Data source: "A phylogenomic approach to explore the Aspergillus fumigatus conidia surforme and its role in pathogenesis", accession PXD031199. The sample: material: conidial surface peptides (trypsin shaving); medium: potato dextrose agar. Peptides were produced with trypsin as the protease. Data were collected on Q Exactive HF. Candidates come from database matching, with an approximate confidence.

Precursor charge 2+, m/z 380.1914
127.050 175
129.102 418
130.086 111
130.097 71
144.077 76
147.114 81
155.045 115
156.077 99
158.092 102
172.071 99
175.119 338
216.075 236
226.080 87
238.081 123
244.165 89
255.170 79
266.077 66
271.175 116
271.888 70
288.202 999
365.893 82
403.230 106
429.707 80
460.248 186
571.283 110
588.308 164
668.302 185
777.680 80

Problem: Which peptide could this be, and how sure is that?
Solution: GNQGDLR (99%)

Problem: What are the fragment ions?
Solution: 144.077 (a2+), 155.045 (b2-NH3+), 158.092 (y1-NH3+), 172.071 (b2+), 175.119 (y1+), 271.175 (y2-NH3+), 288.202 (y2+), 403.230 (y3+), 460.248 (y4+), 571.283 (y5-NH3+), 588.308 (y5+)

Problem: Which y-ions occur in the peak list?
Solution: y1, y2, y3, y4 and y5.

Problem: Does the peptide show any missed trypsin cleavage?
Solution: None were missed.

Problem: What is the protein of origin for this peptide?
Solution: Ribonuclease mitogillin (mitF, P67875, Aspergillus fumigatus), residues 166 to 172 (other genes whose proteins hold it: 2).